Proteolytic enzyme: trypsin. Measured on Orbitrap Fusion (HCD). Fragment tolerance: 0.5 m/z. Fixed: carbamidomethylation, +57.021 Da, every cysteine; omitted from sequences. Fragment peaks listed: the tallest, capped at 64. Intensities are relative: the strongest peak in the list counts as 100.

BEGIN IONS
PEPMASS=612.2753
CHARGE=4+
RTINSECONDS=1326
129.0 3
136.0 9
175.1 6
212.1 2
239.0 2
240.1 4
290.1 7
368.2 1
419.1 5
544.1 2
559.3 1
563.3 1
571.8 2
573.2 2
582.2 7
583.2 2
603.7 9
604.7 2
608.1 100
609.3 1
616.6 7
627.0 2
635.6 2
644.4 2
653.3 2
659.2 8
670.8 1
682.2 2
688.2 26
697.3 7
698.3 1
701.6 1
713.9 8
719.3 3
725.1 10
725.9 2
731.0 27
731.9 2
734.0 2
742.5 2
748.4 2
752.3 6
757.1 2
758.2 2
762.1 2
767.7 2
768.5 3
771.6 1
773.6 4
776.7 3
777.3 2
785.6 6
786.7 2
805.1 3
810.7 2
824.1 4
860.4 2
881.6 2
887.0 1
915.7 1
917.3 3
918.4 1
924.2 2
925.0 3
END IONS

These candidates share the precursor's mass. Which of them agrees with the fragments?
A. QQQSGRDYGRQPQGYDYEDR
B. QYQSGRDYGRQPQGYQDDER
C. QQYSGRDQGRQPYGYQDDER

Pick A, QQQSGRDYGRQPQGYDYEDR.

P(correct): 99%
Identified fragments: Imm-Y 136.0 | y(1)+ 175.1 | b(2)-NH3+ 240.1 | y(2)+ 290.1 | y(3)+ 419.1 | y(9)++ 571.8 | y(4)+ 582.2 | y(4)+ 13C 583.2 | prec-H2O++++ 608.1 | y(16)+++ 659.2 | y(17)+++ 688.2 | y(5)+ 697.3 | y(5)+ 13C 698.3 | y(11)++ 713.9 | y(18)-NH3+++ or y(18)-H2O+++ 725.1 | y(18)+++ 731.0 | y(12)++ 742.5 | y(13)++ 824.1 | y(7)+ 917.3 | y(7)+ 13C 918.4